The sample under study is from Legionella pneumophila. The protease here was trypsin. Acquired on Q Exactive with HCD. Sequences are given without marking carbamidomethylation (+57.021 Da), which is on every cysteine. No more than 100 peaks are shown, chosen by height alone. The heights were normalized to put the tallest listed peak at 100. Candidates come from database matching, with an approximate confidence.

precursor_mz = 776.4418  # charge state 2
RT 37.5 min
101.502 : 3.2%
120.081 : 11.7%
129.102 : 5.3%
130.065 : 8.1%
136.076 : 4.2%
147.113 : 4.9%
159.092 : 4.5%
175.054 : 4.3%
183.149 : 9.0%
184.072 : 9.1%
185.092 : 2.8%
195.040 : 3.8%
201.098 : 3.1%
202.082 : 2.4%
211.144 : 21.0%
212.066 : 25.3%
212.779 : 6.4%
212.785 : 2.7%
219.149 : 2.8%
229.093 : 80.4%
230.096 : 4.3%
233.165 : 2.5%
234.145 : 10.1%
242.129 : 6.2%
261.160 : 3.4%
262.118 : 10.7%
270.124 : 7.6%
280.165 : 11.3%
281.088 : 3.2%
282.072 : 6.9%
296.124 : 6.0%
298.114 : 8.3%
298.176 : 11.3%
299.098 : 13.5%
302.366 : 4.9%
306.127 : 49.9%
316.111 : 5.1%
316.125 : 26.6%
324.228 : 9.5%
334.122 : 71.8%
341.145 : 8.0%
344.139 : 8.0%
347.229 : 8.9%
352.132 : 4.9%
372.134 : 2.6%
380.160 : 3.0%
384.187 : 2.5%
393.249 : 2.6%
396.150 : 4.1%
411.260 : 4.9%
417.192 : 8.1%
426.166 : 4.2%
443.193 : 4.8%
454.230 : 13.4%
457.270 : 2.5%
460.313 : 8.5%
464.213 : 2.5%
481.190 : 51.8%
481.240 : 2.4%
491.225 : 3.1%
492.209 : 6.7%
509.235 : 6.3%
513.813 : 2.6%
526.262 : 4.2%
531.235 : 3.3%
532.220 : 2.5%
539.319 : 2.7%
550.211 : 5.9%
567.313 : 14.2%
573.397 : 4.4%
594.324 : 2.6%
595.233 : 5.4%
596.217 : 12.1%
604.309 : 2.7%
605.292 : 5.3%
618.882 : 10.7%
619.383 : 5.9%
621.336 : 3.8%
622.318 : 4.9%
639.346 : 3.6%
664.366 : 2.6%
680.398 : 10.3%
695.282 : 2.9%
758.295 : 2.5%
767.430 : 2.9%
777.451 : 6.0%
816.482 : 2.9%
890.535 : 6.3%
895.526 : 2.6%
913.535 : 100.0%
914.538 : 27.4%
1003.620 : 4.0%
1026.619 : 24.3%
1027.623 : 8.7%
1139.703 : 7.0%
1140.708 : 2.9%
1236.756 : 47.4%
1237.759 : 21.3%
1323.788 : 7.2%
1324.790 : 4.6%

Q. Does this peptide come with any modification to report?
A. No.

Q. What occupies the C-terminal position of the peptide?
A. That is lysine (K).

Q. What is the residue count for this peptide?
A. Number of residues: 14.

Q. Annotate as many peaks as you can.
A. 147.11: y1 +K, 234.15: y2 +S, 347.23: y3 +L, 460.31: y4 +I, 573.40: y5 +I, 816.48: y7 +NE, 913.54: y8 +P, 457.27: y8^2, 1026.62: y9 +L, 513.81: y9^2, 1139.70: y10 +L, 1236.76: y11 +P, 618.88: y11^2, 1323.79: y12 +S, 229.09: b2 +NN, 316.13: b3 +S, 526.26: b5 +PL, 639.35: b6 +L, 129.10: y1-H2O, 895.53: y8-H2O, 212.07: b2-NH3, 298.11: b3-H2O, 299.10: b3-NH3, 396.15: b4-NH3, 509.24: b5-NH3, 621.34: b6-H2O, 622.32: b6-NH3, 201.10: a2, 767.43: precursor-H2O^2, 183.15: PL-CO internal, 184.07: NS-H2O internal, 185.09: SP internal, 202.08: NS internal, 211.14: PL internal, 280.17: SPL-H2O internal, 298.18: SPL internal, 324.23: PLL internal, 341.15: PNE internal, 411.26: SPLL internal, 454.23: LPNE internal, 567.31: PNEII internal, 664.37: PLLPNE internal, 680.40: PNEIIL internal, 230.10: b2 M+1, 619.38: y11^2 M+1, 914.54: y8 M+1, 1027.62: y9 M+1, 1140.71: y10 M+1, 1237.76: y11 M+1, 1324.79: y12 M+1

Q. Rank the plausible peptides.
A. NNSPLLPNEIILSK, 99%

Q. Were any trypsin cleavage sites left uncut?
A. No, none.

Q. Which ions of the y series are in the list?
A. y1, y2, y3, y4, y5, y7, y8, y9, y10, y11 and y12.

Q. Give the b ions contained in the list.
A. b2, b3, b5 and b6.